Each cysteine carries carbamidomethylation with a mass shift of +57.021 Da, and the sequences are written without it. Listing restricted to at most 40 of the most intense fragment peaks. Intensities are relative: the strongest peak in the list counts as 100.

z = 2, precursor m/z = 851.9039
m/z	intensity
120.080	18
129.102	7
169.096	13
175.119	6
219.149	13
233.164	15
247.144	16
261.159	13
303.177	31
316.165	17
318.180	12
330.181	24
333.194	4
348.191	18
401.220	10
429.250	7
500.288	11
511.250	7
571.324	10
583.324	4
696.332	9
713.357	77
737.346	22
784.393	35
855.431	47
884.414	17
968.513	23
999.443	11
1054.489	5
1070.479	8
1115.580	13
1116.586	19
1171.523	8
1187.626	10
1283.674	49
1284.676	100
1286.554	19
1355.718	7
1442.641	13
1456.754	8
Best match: IFGVDTADFPEYNSK
Match confidence: confident
Modifications: none; Chemical formula: C78H111N17O26; Calculated mass: 1701.7886 Da; Precursor error: +2.7 ppm; Intensity explained: 28%; Bonds covered: 10 of 14; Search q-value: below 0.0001; From protein: Bromodomain-containing protein (TGME49_306460, S8EVL0); Protein positions: 543-557; Measured neutral mass: 1701.793 Da
Peak identities:
* 348.191 = y3
* 511.250 = y4
* 737.346 = y6
* 884.414 = y7
* 999.443 = y8
* 1070.479 = y9
* 1171.523 = y10
* 1286.554 = y11
* 1442.641 = y13
* 261.159 = b2
* 318.180 = b3
* 129.102 = y1-H2O
* 330.181 = y3-H2O
* 233.164 = a2
* 120.080 = Imm-F

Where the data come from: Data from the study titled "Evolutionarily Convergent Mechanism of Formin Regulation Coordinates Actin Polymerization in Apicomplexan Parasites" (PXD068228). Species: Toxoplasma gondii ME49. Sample conditions: strain: ME49; extract: in-gel tryptic digest. Digest: trypsin. Instrument of acquisition: Orbitrap Eclipse.